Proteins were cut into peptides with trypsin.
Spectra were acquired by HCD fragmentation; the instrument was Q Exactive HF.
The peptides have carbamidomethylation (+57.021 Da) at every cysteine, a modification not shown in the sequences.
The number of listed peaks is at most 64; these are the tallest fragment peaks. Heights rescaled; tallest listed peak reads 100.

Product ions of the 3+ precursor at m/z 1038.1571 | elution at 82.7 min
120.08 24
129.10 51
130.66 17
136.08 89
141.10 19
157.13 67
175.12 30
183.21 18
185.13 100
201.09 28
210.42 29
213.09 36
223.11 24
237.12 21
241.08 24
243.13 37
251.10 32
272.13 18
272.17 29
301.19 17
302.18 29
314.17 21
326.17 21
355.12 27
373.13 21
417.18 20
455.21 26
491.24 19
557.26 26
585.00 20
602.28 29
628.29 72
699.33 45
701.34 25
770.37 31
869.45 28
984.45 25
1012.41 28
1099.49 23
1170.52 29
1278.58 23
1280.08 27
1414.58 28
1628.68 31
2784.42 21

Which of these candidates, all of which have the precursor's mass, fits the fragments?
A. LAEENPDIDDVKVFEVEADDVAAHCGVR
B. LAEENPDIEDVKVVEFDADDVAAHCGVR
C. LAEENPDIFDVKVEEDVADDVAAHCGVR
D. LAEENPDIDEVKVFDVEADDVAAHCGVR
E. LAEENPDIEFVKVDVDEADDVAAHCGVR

Choice E (LAEENPDIEFVKVDVDEADDVAAHCGVR). Matches (b and y ions) = 13 for A, 13 for B, 13 for C, 13 for D and 15 for E.

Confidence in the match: 0.99
Peak annotations: 120.08 Imm-F | 157.13 a(2) | 175.12 y(1) | 185.13 b(2) | 201.09 AE internal | 213.09 PD internal | 243.13 IE internal | 314.17 b(3) | 326.17 PDI internal | 355.12 EEN-H2O internal | 373.13 EEN internal | 455.21 PDIE internal | 491.24 y(4) | 557.26 b(5) | 602.28 PDIEF internal | 628.29 y(5) | 699.33 y(6) | 770.37 y(7) | 869.45 y(8) | 984.45 y(9) | 1099.49 y(10) | 1170.52 y(11) | 1278.58 y(23)²⁺ | 1414.58 y(13) | 1628.68 y(15)